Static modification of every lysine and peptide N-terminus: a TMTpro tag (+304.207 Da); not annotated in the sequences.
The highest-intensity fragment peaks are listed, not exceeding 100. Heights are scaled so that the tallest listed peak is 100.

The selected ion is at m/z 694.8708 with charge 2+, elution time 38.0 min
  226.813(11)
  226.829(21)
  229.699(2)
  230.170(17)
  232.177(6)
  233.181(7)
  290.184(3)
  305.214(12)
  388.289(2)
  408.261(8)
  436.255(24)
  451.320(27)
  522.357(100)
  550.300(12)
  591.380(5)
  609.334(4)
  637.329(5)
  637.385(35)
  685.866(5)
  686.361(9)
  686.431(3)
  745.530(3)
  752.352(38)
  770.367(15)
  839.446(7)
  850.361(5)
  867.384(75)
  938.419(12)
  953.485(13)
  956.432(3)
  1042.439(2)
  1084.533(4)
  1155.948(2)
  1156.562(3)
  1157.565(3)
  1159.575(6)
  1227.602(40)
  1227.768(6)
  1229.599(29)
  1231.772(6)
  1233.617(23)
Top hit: MNSDN[+0.9840]AK (99%)
Error: +0.6 ppm
Observed mass: 1387.727 Da
Assigned peaks: {"y2": 522.357, "b5": 867.384, "b4": 752.352, "y3": 637.385, "y1": 451.320, "b1": 436.255, "y6": 953.485, "whole tag": 305.214, "b6": 938.419, "b2": 550.300, "prec-NH3++": 686.361, "a1": 408.261, "y5": 839.446, "b5-NH3": 850.361, "prec-H2O++": 685.866, "b3": 637.329, "a3": 609.334}

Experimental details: Enzyme used for proteolysis: trypsin. Spectra from Orbitrap Fusion Lumos.